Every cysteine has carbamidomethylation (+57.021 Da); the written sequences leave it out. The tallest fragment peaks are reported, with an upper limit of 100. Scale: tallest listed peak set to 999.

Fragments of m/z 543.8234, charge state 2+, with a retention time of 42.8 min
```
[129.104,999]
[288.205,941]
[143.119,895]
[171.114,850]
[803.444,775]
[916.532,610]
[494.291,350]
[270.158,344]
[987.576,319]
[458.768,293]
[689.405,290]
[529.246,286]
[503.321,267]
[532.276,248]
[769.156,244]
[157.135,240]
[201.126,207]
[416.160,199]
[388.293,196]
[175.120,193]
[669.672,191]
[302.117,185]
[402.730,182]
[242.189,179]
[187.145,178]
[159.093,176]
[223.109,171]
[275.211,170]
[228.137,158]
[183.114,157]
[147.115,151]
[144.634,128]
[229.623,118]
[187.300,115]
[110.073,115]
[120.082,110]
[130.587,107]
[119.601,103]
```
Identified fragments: 129.104 is y1-H2O, 143.119 is a2, 171.114 is b2, 803.444 is y6, 916.532 is y7, 494.291 is y8^2, 987.576 is y8, 458.768 is y7^2, 689.405 is y5, 529.246 is int. LNWD, 503.321 is y4, 416.160 is int. NWD, 388.293 is y3, 302.117 is int. WD, 242.189 is int. IK, 159.093 is Imm-W, 275.211 is y2, 228.137 is int. LN, 147.115 is y1
Interpretation: VALNWDIKK [0.99]
PTMs: none
Formula: C51H83N13O13
Calculated mass: 1085.6233 Da
Precursor neutral mass: 1085.632 Da
Stretches of unproven order: none

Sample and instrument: This one is from Homo sapiens. Precursor fragmentation: HCD.